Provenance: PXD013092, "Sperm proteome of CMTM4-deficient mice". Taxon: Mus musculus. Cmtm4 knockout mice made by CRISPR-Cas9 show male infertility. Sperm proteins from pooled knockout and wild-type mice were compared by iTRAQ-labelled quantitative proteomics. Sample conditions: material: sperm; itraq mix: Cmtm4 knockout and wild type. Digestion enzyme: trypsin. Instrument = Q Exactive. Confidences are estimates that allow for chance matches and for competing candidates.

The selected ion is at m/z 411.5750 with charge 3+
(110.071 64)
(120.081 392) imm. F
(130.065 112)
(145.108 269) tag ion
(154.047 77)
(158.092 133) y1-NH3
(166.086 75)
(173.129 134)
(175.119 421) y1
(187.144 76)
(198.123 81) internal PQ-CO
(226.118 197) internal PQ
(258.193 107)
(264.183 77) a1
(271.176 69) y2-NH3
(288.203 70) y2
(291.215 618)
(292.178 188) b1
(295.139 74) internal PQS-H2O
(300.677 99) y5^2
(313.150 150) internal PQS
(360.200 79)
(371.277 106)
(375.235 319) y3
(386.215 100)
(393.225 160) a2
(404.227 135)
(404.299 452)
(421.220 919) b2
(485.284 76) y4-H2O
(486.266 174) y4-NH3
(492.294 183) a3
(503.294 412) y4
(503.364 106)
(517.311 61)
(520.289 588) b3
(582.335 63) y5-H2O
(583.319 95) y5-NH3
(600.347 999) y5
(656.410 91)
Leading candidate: [iTRAQ4plex]-FEVIPQSIR
Est. probability: 0.99
Not ruled out: none found
Mods: an iTRAQ 4-plex tag on the N-terminus; Monoisotopic mass: 1231.7047 Da; Precursor error: -1.2 ppm; Intensity explained: 72%; Organism: Mus musculus; Precursor neutral mass: 1231.703 Da; Order taken from the database: none